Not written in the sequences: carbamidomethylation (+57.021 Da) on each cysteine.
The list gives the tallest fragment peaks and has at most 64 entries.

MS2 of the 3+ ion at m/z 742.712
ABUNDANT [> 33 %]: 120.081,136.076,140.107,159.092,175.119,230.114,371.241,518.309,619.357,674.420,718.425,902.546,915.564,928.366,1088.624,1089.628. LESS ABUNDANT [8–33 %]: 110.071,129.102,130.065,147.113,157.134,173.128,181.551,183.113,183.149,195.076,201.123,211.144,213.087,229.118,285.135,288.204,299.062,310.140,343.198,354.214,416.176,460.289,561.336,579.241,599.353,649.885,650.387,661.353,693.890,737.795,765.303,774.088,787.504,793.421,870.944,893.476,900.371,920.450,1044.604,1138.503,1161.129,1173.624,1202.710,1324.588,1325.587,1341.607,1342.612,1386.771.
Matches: {"FHMYEGYPLWK(+56.03)VTFPVR": "very likely, 90%"}
Molecular formula: C110H152N24O24S
Matched intensity: 59%
Cleavages seen: 12 of 16
Protein: Purine nucleoside phosphorylase (PNP, P00491)
Organism: Homo sapiens
Observed mass: 2225.114 Da
Order not shown by the fragments: F1-H2, E5-G6, P8-L9, P15-V16
Ions assigned: 175.119: y1, 371.241: y3, 518.309: y4, 619.357: y5, 718.425: y6, 902.546: y7, 1088.624: y8, 649.885: y10++, 285.135: b2, 416.176: b3, 579.241: b4, 765.303: b6, 928.366: b7, 1138.503: b9, 1324.588: b10, 354.214: y3-NH3, 900.371: a7, 173.128: int(VT-CO), 183.113: int(VT-H2O), 183.149: int(PL-CO), 201.123: int(VT), 211.144: int(PL), 110.071: immonium H, 120.081: immonium F, 136.076: immonium Y, 159.092: immonium W, 650.387: y10++ isotope, 1089.628: y8 isotope, 1325.587: b10 isotope

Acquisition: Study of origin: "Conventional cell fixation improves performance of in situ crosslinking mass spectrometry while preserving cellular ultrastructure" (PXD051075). Species in the dataset: Escherichia coli and Homo sapiens. Sample conditions: strain: A549; material: cells; treatment: no fixation; dose: 1 mM labeling reagent; time: 30 min labeling; medium: Ham's F-12K with 10% FBS. The sample was digested using trypsin. Spectra were recorded on Orbitrap Eclipse using HCD fragmentation.